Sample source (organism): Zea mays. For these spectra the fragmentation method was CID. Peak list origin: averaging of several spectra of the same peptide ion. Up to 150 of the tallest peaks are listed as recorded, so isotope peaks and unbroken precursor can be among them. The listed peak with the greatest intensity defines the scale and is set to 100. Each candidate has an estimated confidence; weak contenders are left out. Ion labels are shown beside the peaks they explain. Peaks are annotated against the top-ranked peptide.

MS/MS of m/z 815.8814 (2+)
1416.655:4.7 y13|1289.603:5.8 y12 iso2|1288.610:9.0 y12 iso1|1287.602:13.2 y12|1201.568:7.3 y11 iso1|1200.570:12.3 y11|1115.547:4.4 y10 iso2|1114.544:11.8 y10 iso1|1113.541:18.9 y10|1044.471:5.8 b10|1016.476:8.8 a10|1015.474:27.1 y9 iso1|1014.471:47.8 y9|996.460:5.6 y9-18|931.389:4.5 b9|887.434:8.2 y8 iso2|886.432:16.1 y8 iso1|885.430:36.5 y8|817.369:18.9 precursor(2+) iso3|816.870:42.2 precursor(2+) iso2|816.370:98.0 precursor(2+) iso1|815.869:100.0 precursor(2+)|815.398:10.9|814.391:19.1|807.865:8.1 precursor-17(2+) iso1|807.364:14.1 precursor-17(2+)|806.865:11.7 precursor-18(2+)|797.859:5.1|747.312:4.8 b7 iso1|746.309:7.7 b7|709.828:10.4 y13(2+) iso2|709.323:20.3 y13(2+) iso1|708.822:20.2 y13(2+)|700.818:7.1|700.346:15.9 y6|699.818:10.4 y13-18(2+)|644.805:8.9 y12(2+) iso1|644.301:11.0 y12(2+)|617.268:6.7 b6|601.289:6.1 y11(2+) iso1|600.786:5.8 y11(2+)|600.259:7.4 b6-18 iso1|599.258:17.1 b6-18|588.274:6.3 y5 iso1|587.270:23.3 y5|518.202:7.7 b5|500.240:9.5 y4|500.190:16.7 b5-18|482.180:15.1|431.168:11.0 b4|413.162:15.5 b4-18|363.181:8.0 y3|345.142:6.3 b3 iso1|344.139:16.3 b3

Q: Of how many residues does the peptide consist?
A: Residue count: 15.

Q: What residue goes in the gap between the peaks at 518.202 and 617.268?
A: The separation is 99.066, consistent with valine (V) at residue mass 99.068.

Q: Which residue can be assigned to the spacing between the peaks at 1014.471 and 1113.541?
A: Between the peaks lies a gap of 99.070, matching valine (V), for which the residue mass is 99.068.

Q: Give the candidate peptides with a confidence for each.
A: DVESSVEANLSHTDK [firm, 99%]

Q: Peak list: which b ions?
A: b3, b4, b5, b6, b7, b9 and b10.

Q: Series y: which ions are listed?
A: y3, y4, y5, y6, y8, y9, y10, y11, y12 and y13.

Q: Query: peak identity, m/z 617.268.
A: What appears at m/z 617.268 is b6, namely the first 6 residues (DVESSV), charge 1+.